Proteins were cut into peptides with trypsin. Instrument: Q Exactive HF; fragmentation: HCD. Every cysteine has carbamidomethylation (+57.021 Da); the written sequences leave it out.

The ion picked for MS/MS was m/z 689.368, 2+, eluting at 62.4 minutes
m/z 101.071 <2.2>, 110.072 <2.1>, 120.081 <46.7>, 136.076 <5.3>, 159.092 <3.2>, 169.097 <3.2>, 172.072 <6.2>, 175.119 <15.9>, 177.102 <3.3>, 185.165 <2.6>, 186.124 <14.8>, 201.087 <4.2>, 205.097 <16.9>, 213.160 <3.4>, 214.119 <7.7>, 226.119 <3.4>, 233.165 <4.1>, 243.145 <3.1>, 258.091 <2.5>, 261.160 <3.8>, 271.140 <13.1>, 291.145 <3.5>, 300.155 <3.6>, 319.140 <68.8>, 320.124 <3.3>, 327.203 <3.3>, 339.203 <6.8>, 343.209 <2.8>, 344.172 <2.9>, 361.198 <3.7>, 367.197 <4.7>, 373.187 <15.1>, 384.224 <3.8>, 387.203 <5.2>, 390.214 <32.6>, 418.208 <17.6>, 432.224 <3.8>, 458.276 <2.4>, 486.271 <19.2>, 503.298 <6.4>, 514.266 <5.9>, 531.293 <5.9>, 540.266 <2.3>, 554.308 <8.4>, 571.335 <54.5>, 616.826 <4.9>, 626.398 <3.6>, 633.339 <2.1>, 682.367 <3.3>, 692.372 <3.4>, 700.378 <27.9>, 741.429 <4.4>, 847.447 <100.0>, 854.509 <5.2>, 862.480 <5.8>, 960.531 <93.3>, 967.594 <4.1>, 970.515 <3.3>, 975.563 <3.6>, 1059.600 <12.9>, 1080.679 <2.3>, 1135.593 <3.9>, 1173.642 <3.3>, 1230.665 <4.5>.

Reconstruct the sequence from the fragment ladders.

The neutral mass is 1376.721 Da for the 2+ precursor at m/z 689.368.

y ions in order from the C-terminus, measured from water plus a proton (19.018):
y1 175.119: +156.101 = R
y2 361.198: +186.079 = W
y4 571.335: +210.137 = a gap that could be L/I + P
y5 700.378: +129.043 = E
y6 847.447: +147.069 = F
y7 960.531: +113.084 = L/I
y8 1059.600: +99.069 = V
y9 1173.642: +114.042 = N
y10 1230.665: +57.023 = G
MH+ exceeds the last y ion by 147.06, corresponding to F

Reading the b ions from the N-terminus, with a proton (1.007) as the start:
b2 205.097: +204.090 = a gap that could be F + G
b3 319.140: +114.043 = N
b4 418.208: +99.068 = V
b5 531.293: +113.085 = L/I

The steps fix FGNVLFE[210.137]WR, where a mass stands for residues that they leave open. Leu and Ile weigh the same, so both are written L.

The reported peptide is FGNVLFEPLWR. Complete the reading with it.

- PL: calculated 210.137, observed 210.137
Whole peptide: calculated 1376.724 Da, measured 1376.721.

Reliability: firm
Identified fragments:
| m/z | ion |
|---|---|
| 175.119 | y1 |
| 361.198 | y2 |
| 571.335 | y4 |
| 700.378 | y5 |
| 847.447 | y6 |
| 960.531 | y7 |
| 1059.600 | y8 |
| 1173.642 | y9 |
| 1230.665 | y10 |
| 205.097 | b2 |
| 319.140 | b3 |
| 418.208 | b4 |
| 531.293 | b5 |
| 344.172 | y2-NH3 |
| 554.308 | y4-NH3 |
| 682.367 | y5-H2O |
| 514.266 | b5-NH3 |
| 177.102 | a2 |
| 291.145 | a3 |
| 390.214 | a4 |
| 503.298 | a5 |
| 172.072 | int(GN) |
| 185.165 | int(VL-CO) |
| 186.124 | int(NV-CO) |
| 213.160 | int(VL) |
| 214.119 | int(NV) |
| 233.165 | int(LF-CO) |
| 261.160 | int(LF) |
| 271.140 | int(GNV) |
| 327.203 | int(NVL) |
| 384.224 | int(GNVL) |
| 120.081 | imm(F) |
| 159.092 | imm(W) |